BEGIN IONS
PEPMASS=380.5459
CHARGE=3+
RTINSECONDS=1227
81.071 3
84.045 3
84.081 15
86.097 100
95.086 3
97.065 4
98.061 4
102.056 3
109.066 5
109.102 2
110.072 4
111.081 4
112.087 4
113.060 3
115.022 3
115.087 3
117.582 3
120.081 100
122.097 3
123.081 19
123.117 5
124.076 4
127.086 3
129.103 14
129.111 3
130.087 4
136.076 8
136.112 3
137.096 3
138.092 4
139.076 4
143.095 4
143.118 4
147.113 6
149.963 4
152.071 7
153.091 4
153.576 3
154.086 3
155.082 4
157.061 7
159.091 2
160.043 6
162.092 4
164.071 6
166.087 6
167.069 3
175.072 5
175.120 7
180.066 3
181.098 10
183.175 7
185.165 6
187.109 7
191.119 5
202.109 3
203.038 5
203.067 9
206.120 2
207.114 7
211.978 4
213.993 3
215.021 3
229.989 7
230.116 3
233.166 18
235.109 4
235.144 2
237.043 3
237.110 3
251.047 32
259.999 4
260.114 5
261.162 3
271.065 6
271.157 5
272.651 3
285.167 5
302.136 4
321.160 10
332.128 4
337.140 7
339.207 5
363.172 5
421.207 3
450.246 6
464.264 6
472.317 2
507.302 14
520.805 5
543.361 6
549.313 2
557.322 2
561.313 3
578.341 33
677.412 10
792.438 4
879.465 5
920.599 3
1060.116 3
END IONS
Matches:
#1 LFSDVAGRFK | 99%
Modifications: none
Elemental formula: C53H82N14O14
Calculated monoisotopic mass: 1138.6135 Da
Precursor mass error: +2.1 ppm
Intensity explained: 50%
Protein match: Large ribosomal subunit protein bL17 (rplQ, A0A0K2GAN0)
Residues: 79-88
Taxon: Nitrospira moscoviensis
Neutral mass: 1138.616 Da
Assigned peaks:
mz,ion
147.113,y1
507.302,y4
578.341,y5
677.412,y6
339.207,y6^2
792.438,y7
879.465,y8
261.162,b2
129.103,y1-H2O
130.087,y1-NH3
561.313,y5-NH3
233.166,a2
175.072,int SD-CO
203.067,int SD
207.114,int FS-CO
235.109,int FS
285.167,int AGR
302.136,int SDV
84.081,Imm-K-NH3
86.097,Imm-L/I
112.087,Imm-R-NH3
120.081,Imm-F

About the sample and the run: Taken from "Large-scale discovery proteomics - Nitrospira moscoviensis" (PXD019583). Source species: Nitrospira moscoviensis. Experimental condition: strain: M-1; genome: NZ_CP011801.1; material: cells; medium: NOB mineral salts medium with nitrite; setting: membrane bioreactor, steady state; extract: membrane protein fraction (DDM solubilised). Digest: trypsin. Acquired on Q Exactive.